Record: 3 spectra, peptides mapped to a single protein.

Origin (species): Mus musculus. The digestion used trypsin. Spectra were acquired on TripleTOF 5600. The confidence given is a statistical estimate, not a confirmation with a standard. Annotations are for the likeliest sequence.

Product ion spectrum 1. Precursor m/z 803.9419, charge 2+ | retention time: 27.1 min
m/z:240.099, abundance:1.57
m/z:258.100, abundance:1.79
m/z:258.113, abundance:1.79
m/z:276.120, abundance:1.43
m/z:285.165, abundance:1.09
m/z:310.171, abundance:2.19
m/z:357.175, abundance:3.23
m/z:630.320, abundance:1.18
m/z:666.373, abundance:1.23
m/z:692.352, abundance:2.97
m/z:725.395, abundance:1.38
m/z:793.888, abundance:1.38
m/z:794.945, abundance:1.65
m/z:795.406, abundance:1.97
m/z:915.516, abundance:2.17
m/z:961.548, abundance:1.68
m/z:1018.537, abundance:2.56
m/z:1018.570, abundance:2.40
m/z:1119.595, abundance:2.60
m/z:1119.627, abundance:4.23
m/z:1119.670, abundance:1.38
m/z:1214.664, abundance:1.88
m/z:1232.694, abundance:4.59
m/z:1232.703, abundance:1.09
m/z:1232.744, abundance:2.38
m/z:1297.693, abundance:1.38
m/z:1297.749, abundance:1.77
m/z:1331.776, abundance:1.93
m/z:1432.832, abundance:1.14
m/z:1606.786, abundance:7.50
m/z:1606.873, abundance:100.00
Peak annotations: y2 = 310.171 | y6 = 692.352 | y8 = 961.548 | y9 = 1018.570 | y10 = 1119.627 | y11 = 1232.703 | y12 = 1331.776 | y13 = 1432.832 | b3 = 276.120 | b9 = 915.516 | b13 = 1297.693 | b3-H2O = 258.113 | b4-H2O = 357.175 | p-H2O++ = 794.945
Leading candidate: SSTVLTGLRPGVEYK [0.99]

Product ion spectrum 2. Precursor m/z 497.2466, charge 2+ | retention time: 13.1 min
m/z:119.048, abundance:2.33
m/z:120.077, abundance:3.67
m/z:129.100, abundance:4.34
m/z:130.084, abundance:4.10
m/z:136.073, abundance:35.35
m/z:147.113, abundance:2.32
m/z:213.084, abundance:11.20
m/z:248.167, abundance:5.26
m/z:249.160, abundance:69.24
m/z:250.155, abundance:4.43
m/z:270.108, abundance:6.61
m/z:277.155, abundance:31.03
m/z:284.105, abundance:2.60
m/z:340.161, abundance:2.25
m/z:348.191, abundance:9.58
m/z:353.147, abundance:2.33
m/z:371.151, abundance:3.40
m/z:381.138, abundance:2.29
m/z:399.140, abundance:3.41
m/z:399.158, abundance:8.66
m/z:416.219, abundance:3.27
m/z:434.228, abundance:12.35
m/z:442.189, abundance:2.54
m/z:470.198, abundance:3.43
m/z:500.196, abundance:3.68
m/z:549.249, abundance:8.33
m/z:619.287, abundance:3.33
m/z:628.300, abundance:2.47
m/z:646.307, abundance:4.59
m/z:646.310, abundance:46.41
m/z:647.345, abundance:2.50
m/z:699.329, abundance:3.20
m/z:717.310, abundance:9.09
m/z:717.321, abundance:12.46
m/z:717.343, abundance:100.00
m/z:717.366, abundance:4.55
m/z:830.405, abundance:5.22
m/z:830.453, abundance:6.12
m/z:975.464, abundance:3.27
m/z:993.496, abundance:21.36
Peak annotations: y1 = 147.113 | y4 = 434.228 | y5 = 549.249 | y6 = 646.307 | y7 = 717.343 | b2 = 277.155 | b3 = 348.191 | y1-NH3 = 130.084 | y4-H2O = 416.219 | y6-H2O = 628.300 | y7-H2O = 699.329 | a2 = 249.160 | p = 993.496 | int. PDG = 270.108 | int. PDGET = 500.196 | immonium Y = 136.073
Leading candidate: YIAPDGETK [0.99]

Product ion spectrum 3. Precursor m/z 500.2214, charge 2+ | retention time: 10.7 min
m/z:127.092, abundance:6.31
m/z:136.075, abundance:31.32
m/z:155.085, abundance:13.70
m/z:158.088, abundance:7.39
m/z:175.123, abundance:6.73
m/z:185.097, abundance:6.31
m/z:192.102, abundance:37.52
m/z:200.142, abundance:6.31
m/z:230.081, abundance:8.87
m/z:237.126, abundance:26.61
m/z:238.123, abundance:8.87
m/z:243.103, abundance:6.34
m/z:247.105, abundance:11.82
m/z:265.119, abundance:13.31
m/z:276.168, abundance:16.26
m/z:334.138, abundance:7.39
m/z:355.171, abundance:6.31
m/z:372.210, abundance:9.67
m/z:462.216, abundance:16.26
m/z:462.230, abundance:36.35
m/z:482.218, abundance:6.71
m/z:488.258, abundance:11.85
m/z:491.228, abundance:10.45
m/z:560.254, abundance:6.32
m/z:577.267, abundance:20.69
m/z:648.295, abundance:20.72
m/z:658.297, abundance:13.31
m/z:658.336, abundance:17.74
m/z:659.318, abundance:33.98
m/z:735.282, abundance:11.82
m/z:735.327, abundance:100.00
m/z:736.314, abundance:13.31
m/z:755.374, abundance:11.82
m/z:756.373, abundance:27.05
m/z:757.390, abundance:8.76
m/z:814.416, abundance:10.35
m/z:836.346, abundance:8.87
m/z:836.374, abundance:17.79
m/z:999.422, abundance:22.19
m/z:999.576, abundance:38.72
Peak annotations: y2 = 276.168 | y4 = 462.230 | y6 = 648.295 | y7 = 735.327 | y8 = 836.374 | b2 = 265.119 | b2-H2O = 247.105 | b3-H2O = 334.138 | a2 = 237.126 | immonium Y = 136.075
Leading candidate: YTSADGETR [0.99]

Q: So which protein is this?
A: Tenascin-N (Tnn, Q80Z71).